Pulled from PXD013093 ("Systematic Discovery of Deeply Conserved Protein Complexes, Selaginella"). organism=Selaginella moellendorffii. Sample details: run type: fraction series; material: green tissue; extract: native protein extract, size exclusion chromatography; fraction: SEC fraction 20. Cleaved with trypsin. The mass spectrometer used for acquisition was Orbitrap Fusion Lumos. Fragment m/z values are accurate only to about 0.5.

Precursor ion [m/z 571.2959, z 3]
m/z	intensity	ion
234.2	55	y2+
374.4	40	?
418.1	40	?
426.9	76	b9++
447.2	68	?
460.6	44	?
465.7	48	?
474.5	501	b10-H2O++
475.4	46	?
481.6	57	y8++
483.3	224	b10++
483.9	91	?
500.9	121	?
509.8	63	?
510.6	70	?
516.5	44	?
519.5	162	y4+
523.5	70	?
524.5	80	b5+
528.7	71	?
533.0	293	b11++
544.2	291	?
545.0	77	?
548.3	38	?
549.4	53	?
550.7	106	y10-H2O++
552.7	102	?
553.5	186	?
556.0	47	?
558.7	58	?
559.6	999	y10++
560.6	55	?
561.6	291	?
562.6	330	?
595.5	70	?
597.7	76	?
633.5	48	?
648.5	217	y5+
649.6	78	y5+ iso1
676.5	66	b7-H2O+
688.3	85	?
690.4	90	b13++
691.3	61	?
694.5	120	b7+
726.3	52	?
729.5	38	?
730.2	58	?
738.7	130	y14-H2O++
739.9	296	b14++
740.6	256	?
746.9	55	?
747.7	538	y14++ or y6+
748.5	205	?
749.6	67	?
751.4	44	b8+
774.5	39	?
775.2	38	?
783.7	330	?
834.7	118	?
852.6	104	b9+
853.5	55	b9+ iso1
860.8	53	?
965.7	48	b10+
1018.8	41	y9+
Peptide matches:
1. M(+15.99)ATGFAVGTLVEWVSK: 0.99
Formula: C78H122N18O23S; Calculated mass: 1710.8651 Da; Mass error: +0.5 ppm; Share of listed intensity explained: 52%; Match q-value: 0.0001; Precursor neutral mass: 1710.866 Da